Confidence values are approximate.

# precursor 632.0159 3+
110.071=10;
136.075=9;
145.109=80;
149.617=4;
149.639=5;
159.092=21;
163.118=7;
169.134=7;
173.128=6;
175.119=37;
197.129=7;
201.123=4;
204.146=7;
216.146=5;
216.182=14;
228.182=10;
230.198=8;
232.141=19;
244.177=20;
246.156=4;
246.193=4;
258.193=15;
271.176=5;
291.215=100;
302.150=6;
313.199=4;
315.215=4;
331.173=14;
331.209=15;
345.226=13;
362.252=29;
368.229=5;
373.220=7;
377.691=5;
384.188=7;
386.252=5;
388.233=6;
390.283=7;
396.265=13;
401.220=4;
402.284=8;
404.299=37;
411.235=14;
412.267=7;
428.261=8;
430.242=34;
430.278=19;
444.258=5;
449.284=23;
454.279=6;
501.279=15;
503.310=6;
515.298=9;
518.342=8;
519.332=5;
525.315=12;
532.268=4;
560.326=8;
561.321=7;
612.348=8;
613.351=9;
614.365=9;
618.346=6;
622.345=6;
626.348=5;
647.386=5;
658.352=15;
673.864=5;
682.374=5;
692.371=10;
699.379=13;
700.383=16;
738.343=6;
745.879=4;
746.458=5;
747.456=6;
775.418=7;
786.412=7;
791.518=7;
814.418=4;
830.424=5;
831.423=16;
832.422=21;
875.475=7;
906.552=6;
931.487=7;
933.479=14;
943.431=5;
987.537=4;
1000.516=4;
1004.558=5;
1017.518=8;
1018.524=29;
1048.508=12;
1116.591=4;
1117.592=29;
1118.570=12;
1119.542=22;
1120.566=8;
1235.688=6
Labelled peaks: 145.109 = whole tag; 159.092 = imm. W; 204.146 = a1; 232.141 = b1; 291.215 = y1; 345.226 = b2; 396.265 = y4^2; 404.299 = y2; 503.310 = a3; 519.332 = y3; 561.321 = y7^2; 618.346 = y8^2; 626.348 = parent-NH3^3; 673.864 = y9-NH3^2; 682.374 = y9^2; 745.879 = b10^2; 775.418 = y10^2; 791.518 = y4; 906.552 = y5; 1235.688 = y8
Top hit: [+144.1021]-SLWQNSQDK[+144.1021]DLK[+144.1021]
Chance of being right: 99%
Modified residues: an iTRAQ 4-plex tag on the N-terminus, an iTRAQ 4-plex tag on K9 and an iTRAQ 4-plex tag on K12
Molecular formula: C75[13C]9H136N21[15N]3O25
Intensity explained: 31%
Bond coverage: 10 of 11
Protein match: RIKEN cDNA 4933424G06 gene (4933424G06Rik, A0A140LIP3)
Position in protein: 241-252
Organism: Mus musculus
Observed mass: 1893.026 Da
Order taken from the database: S6-Q7

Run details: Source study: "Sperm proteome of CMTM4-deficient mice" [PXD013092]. The sample comes from Mus musculus. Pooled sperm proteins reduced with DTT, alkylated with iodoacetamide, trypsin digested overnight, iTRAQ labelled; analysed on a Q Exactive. For digestion, trypsin was used. Instrument | Q Exactive.